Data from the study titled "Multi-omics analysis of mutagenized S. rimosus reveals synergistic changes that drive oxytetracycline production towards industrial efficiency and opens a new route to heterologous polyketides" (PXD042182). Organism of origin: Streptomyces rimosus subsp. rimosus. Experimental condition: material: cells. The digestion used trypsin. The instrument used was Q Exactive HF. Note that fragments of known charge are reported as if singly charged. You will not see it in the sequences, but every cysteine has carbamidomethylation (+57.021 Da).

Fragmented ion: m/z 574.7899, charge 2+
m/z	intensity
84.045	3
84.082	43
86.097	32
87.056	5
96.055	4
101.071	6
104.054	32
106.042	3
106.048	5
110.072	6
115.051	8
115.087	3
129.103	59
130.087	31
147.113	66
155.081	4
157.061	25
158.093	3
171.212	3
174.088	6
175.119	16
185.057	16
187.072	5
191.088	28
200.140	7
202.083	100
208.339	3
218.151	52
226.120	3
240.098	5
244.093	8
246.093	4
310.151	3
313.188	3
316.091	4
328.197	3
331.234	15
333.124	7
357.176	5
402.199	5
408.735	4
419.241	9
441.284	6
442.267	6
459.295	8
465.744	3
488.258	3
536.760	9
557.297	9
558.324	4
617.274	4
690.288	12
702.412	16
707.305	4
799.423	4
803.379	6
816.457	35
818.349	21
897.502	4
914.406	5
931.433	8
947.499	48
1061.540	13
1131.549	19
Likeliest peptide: SNMNKDQLAK (99%)
PTMs: none
Calculated mass: 1147.5656 Da
Mass error: -0.3 ppm
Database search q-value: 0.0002
Protein match: Plasmid stabilization protein (SRIMR7_08170, A0ABY3YWW3)
Residues whose order the peaks leave open: K5-D6
Peaks accounted for:
202.083  b(2)
147.113  y(1)
129.103  y(1)-18
218.151  y(2)
947.499  y(8)
84.082  immonium K-17
816.457  y(7)
104.054  immonium M
86.097  immonium L/I
130.087  y(1)-17
818.349  b(7)
702.412  y(6)
185.057  b(2)-17
331.234  y(3)
1061.540  y(9)
690.288  b(6)
557.297  y(5)-17
931.433  b(8)
244.093  int(DQ)
459.295  y(4)
333.124  b(3)
200.140  y(2)-18
101.071  immonium Q
174.088  a(2)
442.267  y(4)-17
441.284  y(4)-18
357.176  int(DQL)
914.406  b(8)-17
87.056  immonium N
408.735  y(7)^2
246.093  int(NM)
799.423  y(7)-17
313.188  int(QLA)
465.744  y(8)-17^2
84.045  immonium Q-17